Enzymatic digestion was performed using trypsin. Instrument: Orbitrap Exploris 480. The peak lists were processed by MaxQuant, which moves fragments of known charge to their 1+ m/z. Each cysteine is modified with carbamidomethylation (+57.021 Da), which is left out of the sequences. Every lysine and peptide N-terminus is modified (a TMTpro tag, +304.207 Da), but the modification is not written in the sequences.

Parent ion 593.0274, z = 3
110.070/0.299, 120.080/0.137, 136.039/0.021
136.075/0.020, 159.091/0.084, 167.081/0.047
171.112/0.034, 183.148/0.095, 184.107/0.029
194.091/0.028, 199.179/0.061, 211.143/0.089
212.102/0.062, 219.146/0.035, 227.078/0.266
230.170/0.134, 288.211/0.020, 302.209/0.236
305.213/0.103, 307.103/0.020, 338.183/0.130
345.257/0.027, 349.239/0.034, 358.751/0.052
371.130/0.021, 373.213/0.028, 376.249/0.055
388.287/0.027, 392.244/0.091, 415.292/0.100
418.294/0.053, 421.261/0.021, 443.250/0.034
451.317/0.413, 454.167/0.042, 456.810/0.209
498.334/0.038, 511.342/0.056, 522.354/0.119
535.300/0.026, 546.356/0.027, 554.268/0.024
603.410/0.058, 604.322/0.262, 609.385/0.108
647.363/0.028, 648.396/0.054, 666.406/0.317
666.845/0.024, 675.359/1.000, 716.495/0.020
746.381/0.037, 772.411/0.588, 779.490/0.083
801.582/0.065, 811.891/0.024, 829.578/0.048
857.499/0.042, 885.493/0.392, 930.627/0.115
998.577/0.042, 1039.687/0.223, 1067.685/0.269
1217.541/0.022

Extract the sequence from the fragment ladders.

The precursor has m/z 593.0274 and charge 3+, which gives a neutral mass of 1776.060 Da.

y series, read from the C-terminus, beginning at water plus a proton (19.018):
y1 451.317: +432.299 = K(+304.21)
y2 522.354: +71.037 = A
y3 609.385: +87.031 = S
y4 666.406: +57.021 = G
y5 779.490: +113.084 = L/I
Intact peptide (MH+) less the final y ion: 997.58 = a stretch that the mass alone does not identify

The b series goes from the N-terminus, and its starting value is a proton (1.007):
b1 392.244: +391.237 = S with the terminal +304.21
b3 604.322: +212.078 = tentatively D + P, order unknown
b4 675.359: +71.037 = A
b5 772.411: +97.052 = P
b6 885.493: +113.082 = L/I
b7 998.577: +113.084 = L/I

So far the sequence reads S<212.078>APLLLGSAK, with masses in place of the unread parts. Read L as L or I.

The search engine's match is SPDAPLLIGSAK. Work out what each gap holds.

PD weighs 212.080, for the gap of 212.078.
Total: 1776.064 Da calculated, 1776.060 Da from the precursor.

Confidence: high
Labelled peaks: 451.317 [y_1], 522.354 [y_2], 609.385 [y_3], 666.406 [y_4], 779.490 [y_5], 392.244 [b_1], 604.322 [b_3], 675.359 [b_4], 772.411 [b_5], 885.493 [b_6], 998.577 [b_7], 648.396 [y_4-H2O], 647.363 [a_4], 857.499 [a_6], 171.112 [IG internal], 183.148 [PL-CO internal], 211.143 [PL internal], 305.213 [cleaved tag]